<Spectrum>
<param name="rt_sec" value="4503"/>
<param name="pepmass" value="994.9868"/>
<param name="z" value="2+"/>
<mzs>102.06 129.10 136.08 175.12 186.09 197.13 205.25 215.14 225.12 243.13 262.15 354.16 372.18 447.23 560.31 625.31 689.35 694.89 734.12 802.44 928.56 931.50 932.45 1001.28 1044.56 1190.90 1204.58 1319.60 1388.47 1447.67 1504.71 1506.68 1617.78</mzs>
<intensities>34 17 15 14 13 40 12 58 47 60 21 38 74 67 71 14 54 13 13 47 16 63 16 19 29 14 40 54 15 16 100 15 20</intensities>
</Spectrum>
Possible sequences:
1. ELEIGQDC[Carbamidomethyl]LELELGQSR (0.99)
Formula: C82H137N23O32S
Explained intensity: 81%
Cleavages seen: 14 of 16
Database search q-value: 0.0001
Species: Homo sapiens
Observed mass: 1987.959 Da
Order not shown by the fragments: E1-L2, G14-Q15
Annotation: 175.12: y1 | 262.15: y2 | 447.23: y4 | 560.31: y5 | 689.35: y6 | 802.44: y7 | 931.50: y8 | 1044.56: y9 | 1204.58: y10 | 1319.60: y11 | 1447.67: y12 | 1504.71: y13 | 1617.78: y14 | 243.13: b2 | 372.18: b3 | 225.12: b2-H2O | 354.16: b3-H2O | 102.06: a1 | 215.14: a2 | 186.09: GQ internal

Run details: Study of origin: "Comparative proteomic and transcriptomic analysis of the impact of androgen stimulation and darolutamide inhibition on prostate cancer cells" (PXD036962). The sample material stems from Homo sapiens. Recorded for this sample: strain: VCaP; material: prostate cancer cell line. Digestion: trypsin. The instrument was Q Exactive Plus, and the fragmentation method was HCD.